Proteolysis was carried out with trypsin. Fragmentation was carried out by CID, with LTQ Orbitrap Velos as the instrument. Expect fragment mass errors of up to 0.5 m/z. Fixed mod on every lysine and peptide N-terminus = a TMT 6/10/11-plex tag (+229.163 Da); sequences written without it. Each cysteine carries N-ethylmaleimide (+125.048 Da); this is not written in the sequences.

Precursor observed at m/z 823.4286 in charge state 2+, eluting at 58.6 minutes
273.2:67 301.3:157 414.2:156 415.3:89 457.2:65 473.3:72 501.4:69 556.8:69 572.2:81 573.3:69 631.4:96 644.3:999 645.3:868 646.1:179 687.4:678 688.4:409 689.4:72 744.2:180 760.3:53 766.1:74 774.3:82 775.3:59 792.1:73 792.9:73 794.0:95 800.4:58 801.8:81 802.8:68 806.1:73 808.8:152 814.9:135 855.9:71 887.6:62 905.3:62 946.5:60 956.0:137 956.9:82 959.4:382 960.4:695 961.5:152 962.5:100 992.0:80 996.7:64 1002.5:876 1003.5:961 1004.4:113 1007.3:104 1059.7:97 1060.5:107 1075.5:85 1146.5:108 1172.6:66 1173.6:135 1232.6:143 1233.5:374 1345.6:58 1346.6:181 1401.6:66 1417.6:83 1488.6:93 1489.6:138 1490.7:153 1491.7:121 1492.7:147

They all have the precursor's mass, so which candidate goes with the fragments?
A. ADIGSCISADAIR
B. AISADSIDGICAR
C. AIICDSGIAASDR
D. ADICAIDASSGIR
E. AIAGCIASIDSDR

AISADSIDGICAR, labeled B. For the b and y ions, the match counts are 4 for A, 15 for B, 5 for C, 2 for D and 4 for E.

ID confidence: confident, 99%
Assigned peaks: 273.2 = a1, 301.3 = b1, 414.2 = b2, 457.2 = y3-17, 473.3 = a3, 501.4 = b3, 572.2 = b4, 644.3 = y5, 687.4 = b5, 774.3 = b6, 887.6 = b7, 959.4 = y8, 1002.5 = b8, 1172.6 = b10, 1232.6 = y11, 1345.6 = y12